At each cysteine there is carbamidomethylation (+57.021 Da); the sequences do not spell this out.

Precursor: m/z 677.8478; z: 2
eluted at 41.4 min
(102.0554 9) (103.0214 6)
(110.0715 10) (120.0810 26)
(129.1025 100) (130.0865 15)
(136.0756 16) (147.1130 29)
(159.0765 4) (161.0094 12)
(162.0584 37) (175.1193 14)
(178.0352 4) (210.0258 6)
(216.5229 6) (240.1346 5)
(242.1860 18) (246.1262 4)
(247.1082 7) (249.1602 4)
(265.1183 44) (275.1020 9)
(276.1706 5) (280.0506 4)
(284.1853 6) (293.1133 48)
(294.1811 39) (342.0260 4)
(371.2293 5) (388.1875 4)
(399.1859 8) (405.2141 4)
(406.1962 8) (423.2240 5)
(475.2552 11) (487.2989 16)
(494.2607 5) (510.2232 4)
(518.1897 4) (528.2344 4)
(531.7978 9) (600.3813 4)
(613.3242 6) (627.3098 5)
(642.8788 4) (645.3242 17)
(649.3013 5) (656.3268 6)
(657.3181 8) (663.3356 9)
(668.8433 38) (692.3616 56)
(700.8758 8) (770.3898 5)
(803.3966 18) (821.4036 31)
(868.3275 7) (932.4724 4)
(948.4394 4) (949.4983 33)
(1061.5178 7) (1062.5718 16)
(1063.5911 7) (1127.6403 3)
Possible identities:
1) EYLKEPTAEFK (confidence 99%)
Modifications: none | Error: -0.4 ppm | Matched intensity: 72% | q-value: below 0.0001 | Protein's organism: Ectocarpus siliculosus | Neutral mass: 1353.681 Da | Order not fixed by the main ion series: P6-T7
Annotated peaks:
147.11,y(1)+
294.18,y(2)+
423.22,y(3)+
494.26,y(4)+
692.36,y(6)+
821.40,y(7)+
949.50,y(8)+
475.26,y(8)++
531.80,y(9)++
613.32,y(10)++
293.11,b(2)+
406.20,b(3)+
663.34,b(5)+
932.47,b(8)+
1061.52,b(9)+
129.10,y(1)-H2O+
130.09,y(1)-NH3+
276.17,y(2)-H2O+
405.21,y(3)-H2O+
803.40,y(7)-H2O+
275.10,b(2)-H2O+
388.19,b(3)-H2O+
645.32,b(5)-H2O+
102.06,a(1)+
265.12,a(2)+
668.84,precursor-H2O++
242.19,internal-LK
371.23,internal-LKE
399.19,internal-EPTA
120.08,F immonium
136.08,Y immonium

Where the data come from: This one is from Ectocarpus siliculosus. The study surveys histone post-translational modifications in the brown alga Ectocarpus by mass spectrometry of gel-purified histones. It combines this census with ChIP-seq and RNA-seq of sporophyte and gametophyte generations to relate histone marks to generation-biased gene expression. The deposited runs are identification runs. The sample: strain: Ec32; material: histones from isolated nuclei; extract: acid-extracted histones, SDS-PAGE gel band, protease digest. Digestion was done with trypsin. Fragmentation: HCD; instrument: Q Exactive HF-X.